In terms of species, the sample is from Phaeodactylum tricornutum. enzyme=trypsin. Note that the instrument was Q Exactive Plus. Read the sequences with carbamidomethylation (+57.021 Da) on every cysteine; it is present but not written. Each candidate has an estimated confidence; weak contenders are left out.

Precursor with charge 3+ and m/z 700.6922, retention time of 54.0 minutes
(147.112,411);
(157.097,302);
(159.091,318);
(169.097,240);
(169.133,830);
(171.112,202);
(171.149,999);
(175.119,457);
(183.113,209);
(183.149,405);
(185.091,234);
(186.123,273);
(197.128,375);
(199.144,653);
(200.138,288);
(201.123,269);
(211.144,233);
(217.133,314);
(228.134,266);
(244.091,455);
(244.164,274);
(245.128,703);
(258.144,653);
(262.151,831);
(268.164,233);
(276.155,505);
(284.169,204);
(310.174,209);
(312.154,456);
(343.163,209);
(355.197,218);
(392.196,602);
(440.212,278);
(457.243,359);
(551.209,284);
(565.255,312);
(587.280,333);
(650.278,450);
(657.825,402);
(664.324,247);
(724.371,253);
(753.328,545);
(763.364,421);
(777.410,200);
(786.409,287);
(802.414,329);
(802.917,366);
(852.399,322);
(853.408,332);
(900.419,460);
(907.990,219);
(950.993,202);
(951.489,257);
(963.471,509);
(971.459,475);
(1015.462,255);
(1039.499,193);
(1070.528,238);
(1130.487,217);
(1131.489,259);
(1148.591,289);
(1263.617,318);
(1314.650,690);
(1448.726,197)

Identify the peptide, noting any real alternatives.
KAPVDQFPFVAHLVCDEK
Est. probability: 99%
Next best: n/a

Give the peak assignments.
147.112 y1+, 276.155 y2+, 551.209 y4+, 650.278 y5+, 763.364 y6+, 900.419 y7+, 971.459 y8+, 1070.528 y9+, 1314.650 y11+, 657.825 y11++, 200.138 b2+, 786.409 b7+, 258.144 y2-H2O+, 183.113 b2-NH3+, 268.164 int. APV, 312.154 int. PVD, 392.196 int. FPF, 440.212 int. PVDQ, 587.280 int. PVDQF
Another precursor seems to contribute: VVSPLGVAIDGKGEIVTSDSR (3+, m/z 700.38): 175.119 y1+, 199.144 b2+, 262.151 y2+, 565.255 y5+, 664.324 y6+, 777.410 y7+, 963.471 y9+, 1148.591 y11+, 1263.617 y12+